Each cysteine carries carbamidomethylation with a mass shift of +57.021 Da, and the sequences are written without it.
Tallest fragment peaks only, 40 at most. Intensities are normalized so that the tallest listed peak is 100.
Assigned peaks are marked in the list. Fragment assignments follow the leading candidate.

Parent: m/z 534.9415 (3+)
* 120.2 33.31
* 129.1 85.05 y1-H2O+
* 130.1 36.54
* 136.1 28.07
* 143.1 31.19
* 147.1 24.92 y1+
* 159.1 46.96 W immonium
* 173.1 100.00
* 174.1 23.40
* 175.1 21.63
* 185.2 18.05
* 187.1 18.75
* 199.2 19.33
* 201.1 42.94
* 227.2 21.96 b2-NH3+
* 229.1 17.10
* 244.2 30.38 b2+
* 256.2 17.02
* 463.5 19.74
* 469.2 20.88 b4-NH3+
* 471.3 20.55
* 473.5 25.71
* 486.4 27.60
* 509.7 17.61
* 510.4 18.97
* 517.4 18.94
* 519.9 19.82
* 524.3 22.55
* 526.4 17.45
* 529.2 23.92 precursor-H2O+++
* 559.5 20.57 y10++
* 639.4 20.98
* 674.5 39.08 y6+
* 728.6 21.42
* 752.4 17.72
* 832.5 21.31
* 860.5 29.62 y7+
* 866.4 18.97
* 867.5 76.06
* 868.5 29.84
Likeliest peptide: QDEIVSAWGNLKDK
P(correct): 0.90
Also possible: n/a
Chemical formula: C70H111N19O24; Monoisotopic mass: 1601.8049 Da; Mass error: -1.4 ppm; Explained intensity: 29%; From protein: Spectrin alpha chain (A0A913XIN2); Protein's organism: Exaiptasia diaphana; Precursor neutral mass: 1601.803 Da

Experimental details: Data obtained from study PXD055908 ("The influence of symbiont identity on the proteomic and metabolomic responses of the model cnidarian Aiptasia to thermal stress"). The sample under study is from Exaiptasia diaphana. Experimental condition: material: host tissue fraction (symbionts removed). Proteolysis: trypsin. Instrument and fragmentation method: Orbitrap Fusion Lumos, HCD. Fragment masses are of low resolution, good to about 0.5 m/z.